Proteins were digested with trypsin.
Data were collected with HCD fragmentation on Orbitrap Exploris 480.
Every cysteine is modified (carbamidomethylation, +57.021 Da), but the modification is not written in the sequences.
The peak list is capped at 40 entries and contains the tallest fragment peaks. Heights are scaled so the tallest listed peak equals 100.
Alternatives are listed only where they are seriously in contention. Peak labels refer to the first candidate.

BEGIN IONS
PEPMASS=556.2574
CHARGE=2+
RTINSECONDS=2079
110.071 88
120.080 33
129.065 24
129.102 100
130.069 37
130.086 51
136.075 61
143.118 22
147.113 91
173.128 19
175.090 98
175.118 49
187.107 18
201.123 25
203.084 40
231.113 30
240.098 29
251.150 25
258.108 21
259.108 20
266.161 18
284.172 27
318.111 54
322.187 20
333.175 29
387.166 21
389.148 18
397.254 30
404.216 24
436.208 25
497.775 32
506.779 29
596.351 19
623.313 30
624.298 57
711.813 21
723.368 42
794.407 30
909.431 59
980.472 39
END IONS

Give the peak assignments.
{"129.102": "y(1)-H2O", "175.090": "a(2)", "147.113": "y(1)", "136.075": "immonium Y", "909.431": "y(9)", "624.298": "y(6)", "318.111": "b(3)", "130.086": "y(1)-NH3", "723.368": "y(7)", "203.084": "b(2)", "980.472": "y(10)", "794.407": "y(8)", "333.175": "y(3)", "404.216": "y(4)", "129.065": "internal-AG", "258.108": "internal-ADA", "389.148": "b(4)"}

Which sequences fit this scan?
{"MADAVGYAGQ[Deamidated]K": "near certain"}

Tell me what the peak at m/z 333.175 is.
The ion observed at m/z 333.175 is y(3). It represents the last 3 residues (GQK), charge 1+.

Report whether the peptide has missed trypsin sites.
Zero.